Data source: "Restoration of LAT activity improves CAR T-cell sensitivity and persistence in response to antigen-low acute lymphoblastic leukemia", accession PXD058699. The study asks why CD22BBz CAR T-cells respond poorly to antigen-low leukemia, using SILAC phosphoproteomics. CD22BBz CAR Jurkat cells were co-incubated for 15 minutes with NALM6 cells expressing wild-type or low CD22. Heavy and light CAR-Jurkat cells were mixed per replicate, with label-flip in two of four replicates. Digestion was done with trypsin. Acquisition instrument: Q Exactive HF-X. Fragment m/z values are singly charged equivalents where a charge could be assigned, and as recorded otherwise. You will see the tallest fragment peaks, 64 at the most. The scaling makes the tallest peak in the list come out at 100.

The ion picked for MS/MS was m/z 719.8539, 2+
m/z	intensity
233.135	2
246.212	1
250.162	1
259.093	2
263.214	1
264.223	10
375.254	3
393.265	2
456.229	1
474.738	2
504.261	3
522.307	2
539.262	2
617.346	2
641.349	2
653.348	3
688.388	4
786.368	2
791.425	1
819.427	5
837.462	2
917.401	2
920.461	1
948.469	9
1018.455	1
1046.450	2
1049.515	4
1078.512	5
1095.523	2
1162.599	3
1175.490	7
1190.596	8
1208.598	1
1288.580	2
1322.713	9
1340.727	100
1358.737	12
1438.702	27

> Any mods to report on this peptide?
Yes, it bears a heavy SILAC label on R2, phosphorylation on S5 and a SILAC label on K12.

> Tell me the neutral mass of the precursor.
1437.693 Da; that is (m/z − 1.00728) times 2.

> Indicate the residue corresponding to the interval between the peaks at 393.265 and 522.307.
Gap 129.042: glutamate (E), residue mass 129.043.

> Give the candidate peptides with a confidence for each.
SR(+6.02)QGS(+79.97)LAMEELK(+4.03) (highly likely)

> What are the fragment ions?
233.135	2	b_2-NH3
246.212	1	y_2-H2O
250.162	1	b_2
259.093	2	none
263.214	1	none
264.223	10	y_2
375.254	3	y_3-H2O
393.265	2	y_3
456.229	1	none
474.738	2	b_9-H3PO4++
504.261	3	b_5-H3PO4
522.307	2	y_4
539.262	2	b_10-H3PO4++
617.346	2	b_6-H3PO4
641.349	2	none
653.348	3	y_5
688.388	4	b_7-H3PO4
786.368	2	b_7
791.425	1	none
819.427	5	b_8-H3PO4
837.462	2	y_7
917.401	2	b_8
920.461	1	none
948.469	9	b_9-H3PO4
1018.455	1	a_9
1046.450	2	b_9
1049.515	4	none
1078.512	5	none
1095.523	2	none
1162.599	3	none
1175.490	7	b_10
1190.596	8	b_11-H3PO4
1208.598	1	none
1288.580	2	b_11
1322.713	9	none
1340.727	100	none
1358.737	12	none
1438.702	27	precursor

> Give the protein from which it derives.
Leukosialin (SPN, P16150), residues 351 to 362.

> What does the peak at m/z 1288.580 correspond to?
m/z: 1288.580 | Ion: b_11 | Description: the first 11 residues (SRQGSLAMEEL), charge 1+